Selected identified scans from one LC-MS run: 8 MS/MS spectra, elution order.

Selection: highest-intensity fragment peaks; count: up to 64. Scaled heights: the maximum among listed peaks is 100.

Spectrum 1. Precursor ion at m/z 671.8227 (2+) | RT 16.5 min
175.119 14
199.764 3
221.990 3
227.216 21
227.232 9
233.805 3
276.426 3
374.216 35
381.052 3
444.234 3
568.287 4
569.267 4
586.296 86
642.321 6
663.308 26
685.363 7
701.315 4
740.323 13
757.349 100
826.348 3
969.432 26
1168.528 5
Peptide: REGAVEDPDAQR (confidence 0.90)
Peak annotations:
175.119 14 y1
199.764 3 n/a
221.990 3 n/a
227.216 21 n/a
227.232 9 n/a
233.805 3 n/a
276.426 3 n/a
374.216 35 y3
381.052 3 n/a
444.234 3 n/a
568.287 4 y5-H2O
569.267 4 y5-NH3
586.296 86 y5
642.321 6 b6
663.308 26 prec-NH3^2+
685.363 7 n/a
701.315 4 n/a
740.323 13 b7-NH3
757.349 100 b7
826.348 3 n/a
969.432 26 b9
1168.528 5 b11

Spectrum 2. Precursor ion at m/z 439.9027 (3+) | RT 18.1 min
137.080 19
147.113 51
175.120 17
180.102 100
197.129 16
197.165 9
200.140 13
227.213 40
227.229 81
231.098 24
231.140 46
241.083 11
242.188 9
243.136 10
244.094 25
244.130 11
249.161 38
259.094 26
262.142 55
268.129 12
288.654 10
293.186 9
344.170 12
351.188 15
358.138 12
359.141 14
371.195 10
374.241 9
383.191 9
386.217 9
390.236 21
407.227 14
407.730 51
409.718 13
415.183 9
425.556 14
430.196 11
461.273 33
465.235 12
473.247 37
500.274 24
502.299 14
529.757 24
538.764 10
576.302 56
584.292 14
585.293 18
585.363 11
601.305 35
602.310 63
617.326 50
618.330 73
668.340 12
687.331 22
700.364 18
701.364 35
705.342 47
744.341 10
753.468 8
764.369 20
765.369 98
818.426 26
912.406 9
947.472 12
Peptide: LKEELEDAKDK (confidence 0.99)
Peak annotations:
137.080 19 n/a
147.113 51 y1
175.120 17 n/a
180.102 100 n/a
197.129 16 n/a
197.165 9 n/a
200.140 13 n/a
227.213 40 n/a
227.229 81 n/a
231.098 24 n/a
231.140 46 y4^2+
241.083 11 n/a
242.188 9 b2
243.136 10 n/a
244.094 25 n/a
244.130 11 y2-H2O
249.161 38 n/a
259.094 26 n/a
262.142 55 y2
268.129 12 n/a
288.654 10 y5^2+
293.186 9 n/a
344.170 12 y6-H2O^2+
351.188 15 n/a
358.138 12 n/a
359.141 14 n/a
371.195 10 n/a
374.241 9 n/a
383.191 9 n/a
386.217 9 n/a
390.236 21 y3
407.227 14 n/a
407.730 51 n/a
409.718 13 y7^2+
415.183 9 n/a
425.556 14 n/a
430.196 11 int(DAKD)
461.273 33 y4
465.235 12 y8-H2O^2+
473.247 37 n/a
500.274 24 b4
502.299 14 n/a
529.757 24 y9-H2O^2+
538.764 10 y9^2+
576.302 56 y5
584.292 14 n/a
585.293 18 n/a
585.363 11 n/a
601.305 35 n/a
602.310 63 n/a
617.326 50 n/a
618.330 73 n/a
668.340 12 n/a
687.331 22 y6-H2O
700.364 18 n/a
701.364 35 n/a
705.342 47 y6
744.341 10 n/a
753.468 8 n/a
764.369 20 n/a
765.369 98 n/a
818.426 26 y7
912.406 9 n/a
947.472 12 y8

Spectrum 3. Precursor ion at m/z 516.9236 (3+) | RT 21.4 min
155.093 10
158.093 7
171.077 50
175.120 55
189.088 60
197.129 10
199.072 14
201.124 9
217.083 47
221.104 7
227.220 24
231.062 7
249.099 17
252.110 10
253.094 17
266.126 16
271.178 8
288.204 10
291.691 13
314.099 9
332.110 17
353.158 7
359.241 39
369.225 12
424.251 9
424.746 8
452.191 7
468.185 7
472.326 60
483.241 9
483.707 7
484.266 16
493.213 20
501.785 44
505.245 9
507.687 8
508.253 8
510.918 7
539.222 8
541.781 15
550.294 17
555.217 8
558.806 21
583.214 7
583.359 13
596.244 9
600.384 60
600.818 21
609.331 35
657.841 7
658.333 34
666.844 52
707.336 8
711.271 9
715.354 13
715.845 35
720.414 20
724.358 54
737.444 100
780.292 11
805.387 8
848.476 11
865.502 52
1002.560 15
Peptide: TDDTNHQHQLALR (confidence 0.99)
Peak annotations:
155.093 10 n/a
158.093 7 y1-NH3
171.077 50 n/a
175.120 55 y1
189.088 60 a2
197.129 10 n/a
199.072 14 b2-H2O
201.124 9 n/a
217.083 47 b2
221.104 7 n/a
227.220 24 n/a
231.062 7 int(DD)
249.099 17 n/a
252.110 10 int(NH)
253.094 17 n/a
266.126 16 int(HQ)
271.178 8 y2-NH3
288.204 10 y2
291.691 13 n/a
314.099 9 b3-H2O
332.110 17 b3
353.158 7 int(TNH)
359.241 39 y3
369.225 12 y6^2+
424.251 9 n/a
424.746 8 y7-NH3^2+
452.191 7 n/a
468.185 7 int(DTNH)
472.326 60 y4
483.241 9 y12^3+
483.707 7 n/a
484.266 16 n/a
493.213 20 n/a
501.785 44 y8^2+
505.245 9 n/a
507.687 8 n/a
508.253 8 n/a
510.918 7 prec-H2O^3+
539.222 8 b9^2+
541.781 15 n/a
550.294 17 y9-NH3^2+
555.217 8 n/a
558.806 21 y9^2+
583.214 7 n/a
583.359 13 y5-NH3
596.244 9 n/a
600.384 60 y5
600.818 21 y10-NH3^2+
609.331 35 y10^2+
657.841 7 y11-H2O^2+
658.333 34 y11-NH3^2+
666.844 52 y11^2+
707.336 8 n/a
711.271 9 n/a
715.354 13 y12-H2O^2+
715.845 35 y12-NH3^2+
720.414 20 y6-NH3
724.358 54 y12^2+
737.444 100 y6
780.292 11 n/a
805.387 8 n/a
848.476 11 y7-NH3
865.502 52 y7
1002.560 15 y8

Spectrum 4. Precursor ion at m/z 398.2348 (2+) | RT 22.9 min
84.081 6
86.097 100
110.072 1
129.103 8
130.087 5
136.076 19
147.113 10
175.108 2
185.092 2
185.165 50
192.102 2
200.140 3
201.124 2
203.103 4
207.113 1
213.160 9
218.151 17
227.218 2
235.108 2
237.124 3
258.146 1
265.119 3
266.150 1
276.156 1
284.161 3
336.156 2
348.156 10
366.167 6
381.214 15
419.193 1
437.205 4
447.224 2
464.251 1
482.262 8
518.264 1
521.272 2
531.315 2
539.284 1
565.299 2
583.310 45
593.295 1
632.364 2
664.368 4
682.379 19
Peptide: IVTTYAK (confidence 0.99)
Peak annotations:
84.081 6 imm(K-NH3)
86.097 100 imm(L/I)
110.072 1 n/a
129.103 8 y1-H2O
130.087 5 y1-NH3
136.076 19 imm(Y)
147.113 10 y1
175.108 2 int(TT-CO)
185.092 2 int(TT-H2O)
185.165 50 a2
192.102 2 n/a
200.140 3 y2-H2O
201.124 2 y2-NH3
203.103 4 int(TT)
207.113 1 int(YA-CO)
213.160 9 b2
218.151 17 y2
227.218 2 n/a
235.108 2 int(YA)
237.124 3 int(TY-CO)
258.146 1 n/a
265.119 3 int(TY)
266.150 1 n/a
276.156 1 n/a
284.161 3 n/a
336.156 2 int(TYA)
348.156 10 int(TTY-H2O)
366.167 6 int(TTY)
381.214 15 y3
419.193 1 n/a
437.205 4 int(TTYA)
447.224 2 n/a
464.251 1 y4-H2O
482.262 8 y4
518.264 1 n/a
521.272 2 n/a
531.315 2 n/a
539.284 1 n/a
565.299 2 y5-H2O
583.310 45 y5
593.295 1 n/a
632.364 2 n/a
664.368 4 y6-H2O
682.379 19 y6

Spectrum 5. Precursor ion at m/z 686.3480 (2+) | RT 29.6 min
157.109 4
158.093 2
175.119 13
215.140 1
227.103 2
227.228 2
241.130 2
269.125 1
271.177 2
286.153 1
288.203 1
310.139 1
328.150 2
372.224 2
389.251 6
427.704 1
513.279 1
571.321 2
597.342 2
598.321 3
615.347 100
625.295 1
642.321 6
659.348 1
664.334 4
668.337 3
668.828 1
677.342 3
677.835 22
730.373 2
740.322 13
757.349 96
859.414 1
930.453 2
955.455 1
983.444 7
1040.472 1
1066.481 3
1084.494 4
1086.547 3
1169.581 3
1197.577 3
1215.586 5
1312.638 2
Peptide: REGVAEDPETIR (confidence 0.99)
Peak annotations:
157.109 4 y1-H2O
158.093 2 y1-NH3
175.119 13 y1
215.140 1 int(TI)
227.103 2 int(PE)
227.228 2 n/a
241.130 2 n/a
269.125 1 b2-NH3
271.177 2 y2-NH3
286.153 1 b2
288.203 1 y2
310.139 1 int(PET-H2O)
328.150 2 int(PET)
372.224 2 y3-NH3
389.251 6 y3
427.704 1 b8^2+
513.279 1 b5
571.321 2 n/a
597.342 2 y5-H2O
598.321 3 y5-NH3
615.347 100 y5
625.295 1 b6-NH3
642.321 6 b6
659.348 1 n/a
664.334 4 n/a
668.337 3 n/a
668.828 1 n/a
677.342 3 prec-H2O^2+
677.835 22 prec-NH3^2+
730.373 2 y6
740.322 13 b7-NH3
757.349 96 b7
859.414 1 y7
930.453 2 y8
955.455 1 a9
983.444 7 b9
1040.472 1 n/a
1066.481 3 b10-H2O
1084.494 4 b10
1086.547 3 y10
1169.581 3 a11
1197.577 3 b11
1215.586 5 y11
1312.638 2 n/a

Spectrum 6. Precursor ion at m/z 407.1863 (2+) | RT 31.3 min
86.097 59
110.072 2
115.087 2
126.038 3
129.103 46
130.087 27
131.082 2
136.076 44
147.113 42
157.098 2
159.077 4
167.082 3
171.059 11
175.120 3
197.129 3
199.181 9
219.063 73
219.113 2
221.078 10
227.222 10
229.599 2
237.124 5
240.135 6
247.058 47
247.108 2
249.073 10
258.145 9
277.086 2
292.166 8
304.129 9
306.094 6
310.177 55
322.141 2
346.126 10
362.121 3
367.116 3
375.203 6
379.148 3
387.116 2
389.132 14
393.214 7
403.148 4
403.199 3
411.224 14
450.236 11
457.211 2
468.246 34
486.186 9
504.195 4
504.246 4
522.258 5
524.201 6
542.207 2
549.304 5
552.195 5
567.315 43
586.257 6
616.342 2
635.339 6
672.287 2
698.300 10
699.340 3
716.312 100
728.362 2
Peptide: PVC[+45.9877]SAYK (confidence 0.90)
Peak annotations:
86.097 59 n/a
110.072 2 n/a
115.087 2 n/a
126.038 3 n/a
129.103 46 y1-H2O
130.087 27 y1-NH3
131.082 2 int(SA-CO)
136.076 44 imm(Y)
147.113 42 y1
157.098 2 n/a
159.077 4 int(SA)
167.082 3 n/a
171.059 11 n/a
175.120 3 n/a
197.129 3 b2
199.181 9 n/a
219.063 73 n/a
219.113 2 n/a
221.078 10 int(VC[+45.9877]-CO)
227.222 10 n/a
229.599 2 n/a
237.124 5 n/a
240.135 6 n/a
247.058 47 n/a
247.108 2 n/a
249.073 10 int(VC[+45.9877])
258.145 9 n/a
277.086 2 n/a
292.166 8 y2-H2O
304.129 9 int(SAY-H2O)
306.094 6 n/a
310.177 55 y2
322.141 2 int(SAY)
346.126 10 b3
362.121 3 n/a
367.116 3 n/a
375.203 6 n/a
379.148 3 n/a
387.116 2 n/a
389.132 14 n/a
393.214 7 n/a
403.148 4 n/a
403.199 3 n/a
411.224 14 n/a
450.236 11 y4-H2O
457.211 2 n/a
468.246 34 y4
486.186 9 b5-H2O
504.195 4 b5
504.246 4 n/a
522.258 5 n/a
524.201 6 n/a
542.207 2 n/a
549.304 5 n/a
552.195 5 n/a
567.315 43 n/a
586.257 6 n/a
616.342 2 n/a
635.339 6 n/a
672.287 2 n/a
698.300 10 y6-H2O
699.340 3 n/a
716.312 100 y6
728.362 2 n/a

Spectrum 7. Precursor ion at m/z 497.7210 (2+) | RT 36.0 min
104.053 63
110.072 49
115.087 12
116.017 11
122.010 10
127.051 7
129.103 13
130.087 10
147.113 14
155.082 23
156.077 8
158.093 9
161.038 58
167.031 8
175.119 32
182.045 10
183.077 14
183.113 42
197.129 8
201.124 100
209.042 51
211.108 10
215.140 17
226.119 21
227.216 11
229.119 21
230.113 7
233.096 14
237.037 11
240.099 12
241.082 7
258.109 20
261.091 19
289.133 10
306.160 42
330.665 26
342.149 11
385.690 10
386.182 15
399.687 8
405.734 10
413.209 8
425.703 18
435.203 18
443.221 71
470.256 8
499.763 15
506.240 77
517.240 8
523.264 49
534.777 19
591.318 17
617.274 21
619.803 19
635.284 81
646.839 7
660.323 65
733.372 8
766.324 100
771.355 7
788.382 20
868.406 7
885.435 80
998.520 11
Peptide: EVMEAEMR (confidence 0.99)
Peak annotations:
104.053 63 imm(M)
110.072 49 n/a
115.087 12 n/a
116.017 11 n/a
122.010 10 n/a
127.051 7 n/a
129.103 13 n/a
130.087 10 n/a
147.113 14 n/a
155.082 23 n/a
156.077 8 n/a
158.093 9 y1-NH3
161.038 58 n/a
167.031 8 n/a
175.119 32 y1
182.045 10 n/a
183.077 14 n/a
183.113 42 n/a
197.129 8 n/a
201.124 100 a2
209.042 51 n/a
211.108 10 b2-H2O
215.140 17 n/a
226.119 21 n/a
227.216 11 n/a
229.119 21 b2
230.113 7 n/a
233.096 14 n/a
237.037 11 n/a
240.099 12 n/a
241.082 7 n/a
258.109 20 n/a
261.091 19 n/a
289.133 10 y2-NH3
306.160 42 y2
330.665 26 n/a
342.149 11 b3-H2O
385.690 10 n/a
386.182 15 n/a
399.687 8 n/a
405.734 10 n/a
413.209 8 n/a
425.703 18 n/a
435.203 18 y3
443.221 71 n/a
470.256 8 n/a
499.763 15 n/a
506.240 77 y4
517.240 8 n/a
523.264 49 n/a
534.777 19 n/a
591.318 17 n/a
617.274 21 y5-H2O
619.803 19 n/a
635.284 81 y5
646.839 7 n/a
660.323 65 n/a
733.372 8 n/a
766.324 100 y6
771.355 7 n/a
788.382 20 n/a
868.406 7 n/a
885.435 80 n/a
998.520 11 n/a

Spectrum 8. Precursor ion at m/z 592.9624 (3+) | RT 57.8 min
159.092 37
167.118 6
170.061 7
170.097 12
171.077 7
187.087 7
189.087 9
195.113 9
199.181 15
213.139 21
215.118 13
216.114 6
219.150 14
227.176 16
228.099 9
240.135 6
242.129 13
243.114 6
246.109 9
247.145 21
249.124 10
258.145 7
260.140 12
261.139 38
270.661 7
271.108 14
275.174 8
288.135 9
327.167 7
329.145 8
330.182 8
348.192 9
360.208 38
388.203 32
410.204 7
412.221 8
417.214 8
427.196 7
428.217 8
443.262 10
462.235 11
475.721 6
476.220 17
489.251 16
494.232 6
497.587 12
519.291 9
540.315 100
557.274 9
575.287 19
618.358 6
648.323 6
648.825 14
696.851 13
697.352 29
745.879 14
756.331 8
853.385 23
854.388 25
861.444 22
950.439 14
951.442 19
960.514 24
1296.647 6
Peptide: WTPPPWNDKDPPAQK (confidence 0.90)
Peak annotations:
159.092 37 imm(W)
167.118 6 n/a
170.061 7 n/a
170.097 12 n/a
171.077 7 n/a
187.087 7 n/a
189.087 9 n/a
195.113 9 n/a
199.181 15 n/a
213.139 21 n/a
215.118 13 n/a
216.114 6 n/a
219.150 14 n/a
227.176 16 n/a
228.099 9 n/a
240.135 6 n/a
242.129 13 n/a
243.114 6 n/a
246.109 9 n/a
247.145 21 n/a
249.124 10 n/a
258.145 7 y2-NH3
260.140 12 a2
261.139 38 n/a
270.661 7 y5^2+
271.108 14 n/a
275.174 8 y2
288.135 9 b2
327.167 7 n/a
329.145 8 n/a
330.182 8 n/a
348.192 9 n/a
360.208 38 n/a
388.203 32 n/a
410.204 7 n/a
412.221 8 n/a
417.214 8 n/a
427.196 7 n/a
428.217 8 n/a
443.262 10 y4
462.235 11 n/a
475.721 6 n/a
476.220 17 n/a
489.251 16 n/a
494.232 6 n/a
497.587 12 n/a
519.291 9 n/a
540.315 100 y5
557.274 9 n/a
575.287 19 n/a
618.358 6 n/a
648.323 6 y11^2+
648.825 14 n/a
696.851 13 y12^2+
697.352 29 n/a
745.879 14 n/a
756.331 8 int(PWNDKD)
853.385 23 n/a
854.388 25 n/a
861.444 22 n/a
950.439 14 n/a
951.442 19 n/a
960.514 24 n/a
1296.647 6 n/a
Another precursor seems to contribute: ILVDQVTGVSR [z=2] - 227.18 [b2]; 519.29 [y5]; 618.36 [y6]; 861.44 [y8]; 960.51 [y9]

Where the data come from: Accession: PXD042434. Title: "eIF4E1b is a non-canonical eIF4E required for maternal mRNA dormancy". The sample comes from Danio rerio. Enzyme: trypsin. MS2 fragmentation method: HCD.